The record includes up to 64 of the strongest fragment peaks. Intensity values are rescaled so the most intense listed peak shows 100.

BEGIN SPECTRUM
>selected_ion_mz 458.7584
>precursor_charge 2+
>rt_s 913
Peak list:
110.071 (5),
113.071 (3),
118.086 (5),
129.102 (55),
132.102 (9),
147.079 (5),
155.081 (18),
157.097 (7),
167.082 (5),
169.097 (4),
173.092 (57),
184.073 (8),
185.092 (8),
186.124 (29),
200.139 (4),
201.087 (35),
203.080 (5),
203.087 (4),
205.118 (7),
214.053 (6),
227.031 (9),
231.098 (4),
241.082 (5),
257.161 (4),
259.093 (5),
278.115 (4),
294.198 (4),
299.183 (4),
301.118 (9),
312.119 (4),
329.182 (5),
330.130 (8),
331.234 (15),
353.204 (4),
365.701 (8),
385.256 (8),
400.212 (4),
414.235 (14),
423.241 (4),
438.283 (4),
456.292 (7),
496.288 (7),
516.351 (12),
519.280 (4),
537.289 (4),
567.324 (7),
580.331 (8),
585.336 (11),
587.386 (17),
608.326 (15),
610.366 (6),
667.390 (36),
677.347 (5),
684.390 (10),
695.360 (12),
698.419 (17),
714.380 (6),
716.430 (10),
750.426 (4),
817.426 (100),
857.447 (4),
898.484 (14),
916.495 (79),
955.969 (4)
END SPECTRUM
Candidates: {"AEEAGKKAL": 0.99}
Modified residues: none | Formula: C39H69N11O14 | Monoisotopic mass: 915.5025 Da | Share of listed intensity explained: 28% | Bonds covered: 7 of 8 | From protein: Sterol carrier protein 2 (SCP2, P22307) | Protein positions: 39-47 | Residues whose order the peaks leave open: G5-K6
Fragment annotation: y1 = 132.102; a2 = 173.092; b2 = 201.087; int(AGK) = 257.161; y6++ = 294.198; b3-H2O = 312.119; b3 = 330.130; y3 = 331.234; int(AGKK) = 385.256; y8-H2O++ = 414.235; y8++ = 423.241; y5 = 516.351; y6 = 587.386; y7-H2O = 698.419; b7 = 714.380; y7 = 716.430

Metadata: The sample was taken from Homo sapiens. Digestion protocol: none (no protease). Run on orbitrap.